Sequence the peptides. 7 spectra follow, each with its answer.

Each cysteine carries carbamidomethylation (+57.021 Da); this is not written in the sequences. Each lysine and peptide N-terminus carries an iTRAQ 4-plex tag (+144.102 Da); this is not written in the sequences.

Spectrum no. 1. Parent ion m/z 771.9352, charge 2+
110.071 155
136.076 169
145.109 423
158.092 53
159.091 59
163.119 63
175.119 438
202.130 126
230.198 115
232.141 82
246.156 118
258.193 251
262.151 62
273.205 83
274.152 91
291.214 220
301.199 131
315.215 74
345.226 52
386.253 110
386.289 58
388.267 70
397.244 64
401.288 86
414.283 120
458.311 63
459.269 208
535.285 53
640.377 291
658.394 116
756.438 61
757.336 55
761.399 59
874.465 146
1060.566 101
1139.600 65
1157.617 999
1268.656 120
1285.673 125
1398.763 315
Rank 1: LQPSVSEQELLR
Est. probability: 0.99
Marked peaks:
145.11	cleaved tag
158.09	y1-NH3
175.12	y1
230.20	a1
258.19	b1
386.25	b2
401.29	y3
640.38	y5-H2O
658.39	y5
756.44	b6
874.47	y7
1060.57	y9
1139.60	y10-H2O
1157.62	y10
1268.66	y11-NH3
1285.67	y11

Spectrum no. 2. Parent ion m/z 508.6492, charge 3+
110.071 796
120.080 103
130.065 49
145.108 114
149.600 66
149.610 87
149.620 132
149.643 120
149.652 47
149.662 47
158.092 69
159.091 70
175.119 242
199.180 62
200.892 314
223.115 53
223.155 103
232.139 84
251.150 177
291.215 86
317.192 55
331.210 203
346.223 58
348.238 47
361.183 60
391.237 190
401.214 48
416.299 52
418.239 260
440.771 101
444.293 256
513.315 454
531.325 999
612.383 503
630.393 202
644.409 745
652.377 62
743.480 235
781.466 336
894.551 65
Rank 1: SVISVIHLITAAR
Est. probability: 0.99
Marked peaks:
110.07	immonium H
145.11	cleaved tag
158.09	y1-NH3
175.12	y1
223.16	int(IH-CO)
232.14	b1
251.15	int(IH)
317.19	y3
331.21	b2
391.24	y7²⁺
401.21	y4-NH3
416.30	a3
418.24	y4
440.77	b7²⁺
444.29	b3
513.32	b4-H2O
531.33	b4
612.38	b5-H2O
630.39	b5
644.41	y6
743.48	b6
781.47	y7
894.55	y8

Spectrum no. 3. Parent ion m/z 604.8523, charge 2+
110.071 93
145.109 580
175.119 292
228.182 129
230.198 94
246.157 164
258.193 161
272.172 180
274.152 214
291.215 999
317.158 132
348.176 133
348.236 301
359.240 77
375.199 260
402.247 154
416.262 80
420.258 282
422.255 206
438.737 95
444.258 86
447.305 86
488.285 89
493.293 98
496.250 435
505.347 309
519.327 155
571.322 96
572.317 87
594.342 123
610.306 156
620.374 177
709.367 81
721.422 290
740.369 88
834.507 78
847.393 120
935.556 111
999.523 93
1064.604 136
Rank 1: ETITTVEK
Est. probability: 0.99
Marked peaks:
145.11	cleaved tag
246.16	a1
274.15	b1
291.22	y1
375.20	b2
402.25	y2-H2O
420.26	y2
488.29	b3
519.33	y3
571.32	b4-H2O
620.37	y4
721.42	y5
834.51	y6
935.56	y7

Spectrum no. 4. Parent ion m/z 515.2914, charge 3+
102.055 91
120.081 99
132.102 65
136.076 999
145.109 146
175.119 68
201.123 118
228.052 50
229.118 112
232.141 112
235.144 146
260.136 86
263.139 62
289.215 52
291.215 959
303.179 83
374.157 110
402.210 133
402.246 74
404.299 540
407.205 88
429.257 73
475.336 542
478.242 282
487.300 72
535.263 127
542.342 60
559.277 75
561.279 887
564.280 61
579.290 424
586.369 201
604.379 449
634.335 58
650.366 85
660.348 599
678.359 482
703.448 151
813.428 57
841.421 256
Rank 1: DFATVYVEAIK
Est. probability: 0.99
Marked peaks:
102.06	immonium E
120.08	immonium F
136.08	immonium Y
145.11	cleaved tag
201.12	int(TV)
229.12	int(VE)
232.14	a1
235.14	int(VY-CO)
260.14	b1
263.14	int(VY)
291.22	y1
404.30	y2
407.21	b2
475.34	y3
478.24	b3
561.28	b4-H2O
579.29	b4
586.37	y4-H2O
604.38	y4
650.37	a5
660.35	b5-H2O
678.36	b5
703.45	y5
813.43	a6
841.42	b6

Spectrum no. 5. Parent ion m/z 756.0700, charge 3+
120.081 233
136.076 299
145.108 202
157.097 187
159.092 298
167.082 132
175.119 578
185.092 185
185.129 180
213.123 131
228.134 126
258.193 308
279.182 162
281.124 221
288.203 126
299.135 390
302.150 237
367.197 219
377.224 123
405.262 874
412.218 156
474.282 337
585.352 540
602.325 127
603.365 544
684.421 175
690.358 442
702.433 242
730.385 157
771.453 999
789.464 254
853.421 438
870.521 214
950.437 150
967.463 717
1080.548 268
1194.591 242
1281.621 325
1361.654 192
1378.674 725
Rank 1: LFPTVSVPSNLNYSEWLR
Est. probability: 0.99
Marked peaks:
120.08	immonium F
136.08	immonium Y
145.11	cleaved tag
157.10	int(PS-CO)
159.09	immonium W
167.08	int(PS-H2O)
175.12	y1
185.09	int(PS)
228.13	int(NL)
258.19	b1
281.12	int(PSN-H2O)
288.20	y2
299.14	int(PSN)
405.26	b2
412.22	int(PSNL)
474.28	y3
585.35	b4-H2O
603.37	b4
684.42	b5-H2O
690.36	y5
702.43	b5
771.45	b6-H2O
789.46	b6
853.42	y6
870.52	b7-H2O
950.44	y7-NH3
967.46	y7
1080.55	y8
1194.59	y9
1281.62	y10
1361.65	y11-NH3
1378.67	y11

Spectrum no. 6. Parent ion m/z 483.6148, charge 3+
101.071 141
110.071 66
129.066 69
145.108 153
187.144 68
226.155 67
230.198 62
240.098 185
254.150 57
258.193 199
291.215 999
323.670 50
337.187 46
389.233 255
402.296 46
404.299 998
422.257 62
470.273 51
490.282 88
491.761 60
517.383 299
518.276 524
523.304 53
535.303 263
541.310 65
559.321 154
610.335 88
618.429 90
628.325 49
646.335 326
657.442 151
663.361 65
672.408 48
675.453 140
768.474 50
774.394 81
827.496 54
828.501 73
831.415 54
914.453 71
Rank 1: LMEQQGTLLK
Est. probability: 0.99
Marked peaks:
101.07	immonium Q
145.11	cleaved tag
230.20	a1
258.19	b1
291.22	y1
389.23	b2
404.30	y2
490.28	a3
517.38	y3
518.28	b3
618.43	y4
628.33	b4-H2O
646.34	b4
657.44	y5-H2O
675.45	y5
774.39	b5
831.42	b6
914.45	b7-H2O

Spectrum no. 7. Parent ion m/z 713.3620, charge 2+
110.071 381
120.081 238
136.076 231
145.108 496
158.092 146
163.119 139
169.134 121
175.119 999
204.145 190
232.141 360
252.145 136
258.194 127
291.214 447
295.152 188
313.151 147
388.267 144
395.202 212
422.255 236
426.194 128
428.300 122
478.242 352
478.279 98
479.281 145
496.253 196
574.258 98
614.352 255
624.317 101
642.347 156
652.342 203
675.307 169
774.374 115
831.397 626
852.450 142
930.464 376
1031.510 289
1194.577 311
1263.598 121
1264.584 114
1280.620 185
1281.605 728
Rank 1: SYTVGVTMMHR
Est. probability: 0.90
Marked peaks:
110.07	immonium H
136.08	immonium Y
145.11	cleaved tag
158.09	y1-NH3
175.12	y1
204.15	a1
232.14	b1
295.15	y2-NH3
395.20	b2
426.19	y3-NH3
478.24	b3-H2O
496.25	b3
574.26	y4
652.34	b5
675.31	y5
774.37	y6
831.40	y7
852.45	b7
930.46	y8
1031.51	y9
1194.58	y10

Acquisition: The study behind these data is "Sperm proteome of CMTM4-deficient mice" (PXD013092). Taxonomy: Mus musculus. Sample conditions: material: sperm; itraq mix: Cmtm4 knockout and wild type. Proteolysis was carried out with trypsin. Measured on Q Exactive.